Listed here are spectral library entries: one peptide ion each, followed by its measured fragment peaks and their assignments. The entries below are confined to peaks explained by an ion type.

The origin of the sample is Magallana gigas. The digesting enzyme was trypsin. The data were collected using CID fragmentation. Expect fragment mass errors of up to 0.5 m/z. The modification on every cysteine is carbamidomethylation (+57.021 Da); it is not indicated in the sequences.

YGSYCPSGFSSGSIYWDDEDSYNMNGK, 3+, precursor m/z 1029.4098
563.35[57] <y5>
631.27[41] <b5>
726.35[45] <y6>
810.30[37] <y13-NH3 2+ or y13-H2O 2+>
813.39[74] <y7>
814.39[35] <y7 13C>
818.71[54] <y13 2+>
875.31[36] <y14 2+>
928.37[36] <y8>
991.05[62] <y17 2+>
1106.38[42] <b10>
1107.72[32] <y19 2+>
1172.58[50] <y10>
1193.51[59] <b11>
1194.46[32] <b11 13C>
1228.80[89] <y22 2+>
1287.45[100] <y11>
1288.55[66] <y11 13C>
1319.51[41] <b23 2+>
1385.20[54] <b24 2+>
1450.45[67] <b14>
1473.56[41] <y12>
How sure: very high, 99%